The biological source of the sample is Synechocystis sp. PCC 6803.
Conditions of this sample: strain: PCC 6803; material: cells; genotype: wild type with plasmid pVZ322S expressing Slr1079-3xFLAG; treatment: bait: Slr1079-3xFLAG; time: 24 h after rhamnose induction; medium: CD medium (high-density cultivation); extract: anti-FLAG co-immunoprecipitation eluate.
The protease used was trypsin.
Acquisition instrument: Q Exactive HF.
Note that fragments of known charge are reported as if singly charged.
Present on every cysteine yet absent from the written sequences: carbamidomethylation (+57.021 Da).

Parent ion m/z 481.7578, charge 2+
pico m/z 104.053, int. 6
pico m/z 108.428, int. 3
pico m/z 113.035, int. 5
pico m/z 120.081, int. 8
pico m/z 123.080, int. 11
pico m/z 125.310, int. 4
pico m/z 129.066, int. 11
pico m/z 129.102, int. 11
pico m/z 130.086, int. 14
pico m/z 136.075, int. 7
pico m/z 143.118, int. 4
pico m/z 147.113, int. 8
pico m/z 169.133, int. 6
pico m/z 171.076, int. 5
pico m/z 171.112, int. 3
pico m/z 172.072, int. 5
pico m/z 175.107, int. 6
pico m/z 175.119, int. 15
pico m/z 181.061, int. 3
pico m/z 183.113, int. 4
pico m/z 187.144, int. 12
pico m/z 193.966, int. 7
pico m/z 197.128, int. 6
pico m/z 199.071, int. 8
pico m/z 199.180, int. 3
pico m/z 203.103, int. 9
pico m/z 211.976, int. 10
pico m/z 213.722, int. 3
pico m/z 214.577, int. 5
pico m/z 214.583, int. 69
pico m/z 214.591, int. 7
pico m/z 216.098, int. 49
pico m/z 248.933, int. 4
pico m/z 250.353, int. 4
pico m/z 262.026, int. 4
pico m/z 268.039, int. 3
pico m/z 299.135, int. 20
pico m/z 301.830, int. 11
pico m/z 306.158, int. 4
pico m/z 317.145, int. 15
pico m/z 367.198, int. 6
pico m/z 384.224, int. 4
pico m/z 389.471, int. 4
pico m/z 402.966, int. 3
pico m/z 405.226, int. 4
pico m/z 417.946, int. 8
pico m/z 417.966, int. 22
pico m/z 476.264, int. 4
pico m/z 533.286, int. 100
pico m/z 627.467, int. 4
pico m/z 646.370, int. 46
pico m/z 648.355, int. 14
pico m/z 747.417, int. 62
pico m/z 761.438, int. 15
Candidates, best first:
  TNTIGAVMR 99%
PTMs: none
Formula: C39H71N13O13S
Calculated mass: 961.5015 Da
Precursor mass error: -0.5 ppm
Explained intensity: 51%
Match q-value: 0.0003
Organism: Synechocystis sp.
Order not fixed by the main ion series: T1-N2
Peaks accounted for:
175.119,y(1)
306.158,y(2)
405.226,y(3)
476.264,y(4)
533.286,y(5)
646.370,y(6)
747.417,y(7)
216.098,b(2)
317.145,b(3)
199.071,b(2)-NH3
299.135,b(3)-H2O
129.066,int(GA)
143.118,int(IG-CO)
171.112,int(IG)
104.053,imm(M)